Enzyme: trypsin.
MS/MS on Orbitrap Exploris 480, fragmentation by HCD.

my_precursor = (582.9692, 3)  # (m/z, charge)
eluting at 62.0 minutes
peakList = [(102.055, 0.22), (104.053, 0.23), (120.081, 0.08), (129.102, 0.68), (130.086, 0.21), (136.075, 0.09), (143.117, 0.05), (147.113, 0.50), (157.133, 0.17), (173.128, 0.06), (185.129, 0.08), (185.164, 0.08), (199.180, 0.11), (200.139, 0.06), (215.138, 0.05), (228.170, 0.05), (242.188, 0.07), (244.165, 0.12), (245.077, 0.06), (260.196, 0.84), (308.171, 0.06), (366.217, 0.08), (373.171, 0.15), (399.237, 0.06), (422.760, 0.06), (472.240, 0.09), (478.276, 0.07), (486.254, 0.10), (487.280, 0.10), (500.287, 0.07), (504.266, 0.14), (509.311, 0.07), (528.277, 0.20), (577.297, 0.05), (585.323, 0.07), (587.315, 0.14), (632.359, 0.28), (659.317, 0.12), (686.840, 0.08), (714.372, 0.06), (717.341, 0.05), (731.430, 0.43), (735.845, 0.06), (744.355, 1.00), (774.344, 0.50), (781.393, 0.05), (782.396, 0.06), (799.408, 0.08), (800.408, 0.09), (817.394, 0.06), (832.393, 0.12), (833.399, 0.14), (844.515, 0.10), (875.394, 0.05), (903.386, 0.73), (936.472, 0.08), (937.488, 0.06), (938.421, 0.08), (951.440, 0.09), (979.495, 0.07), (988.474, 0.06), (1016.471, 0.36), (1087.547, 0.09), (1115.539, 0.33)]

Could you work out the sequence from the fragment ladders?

Neutral precursor mass: 1745.886 Da, from m/z 582.9692 at charge 3+.

With water plus a proton (19.018) as the starting point, the y ladder from the C-terminus reads:
y1 147.113: +128.095 = K
y2 260.196: +113.083 = L/I
y4 504.266: +244.070 = a gap consistent with D + E, or M(+15.99) + P
y5 632.359: +128.093 = K
y6 731.430: +99.071 = V
y7 844.515: +113.085 = L/I
Subtract the last y ion from the whole peptide (MH+): 902.38 = unidentified residues

From a start of one proton (1.007), the b ions read from the N-terminal end:
b? 399.237: +398.230 = unidentified residues
b? 528.277: +129.040 = E
b? 659.317: +131.040 = M
b? 774.344: +115.027 = D
b? 903.386: +129.042 = E
b? 1016.471: +113.085 = L/I
b? 1115.539: +99.068 = V

Reading, N- to C-terminus: <gap 398.230>EMDELVK<gap 244.070>LK (unresolved stretches are given as masses). L stands for leucine or isoleucine, which have the same mass.

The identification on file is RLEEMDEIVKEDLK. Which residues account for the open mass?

398.230 = RLE (calculated 398.228)
244.070 = ED (calculated 244.070)
Total: 1745.887 Da calculated, 1745.886 Da from the precursor.

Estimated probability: 0.99
Assignments: 102.055 imm(E); 104.053 imm(M); 129.102 y1-H2O; 130.086 y1-NH3; 147.113 y1; 228.170 int. VK; 242.188 y2-H2O; 245.077 int. DE; 260.196 y2; 308.171 y5-NH3 2+; 366.217 y6 2+; 373.171 int. KED; 399.237 b3; 422.760 y7 2+; 472.240 int. VKED; 478.276 y8-H2O 2+; 486.254 y4-H2O; 487.280 y8 2+; 504.266 y4; 528.277 b4; 577.297 p-NH3 3+; 632.359 y5; 659.317 b5; 686.840 b11 2+; 731.430 y6; 735.845 b12-NH3 2+; 744.355 b12 2+; 774.344 b6; 844.515 y7; 875.394 a7; 903.386 b7; 988.474 a8; 1016.471 b8; 1087.547 a9; 1115.539 b9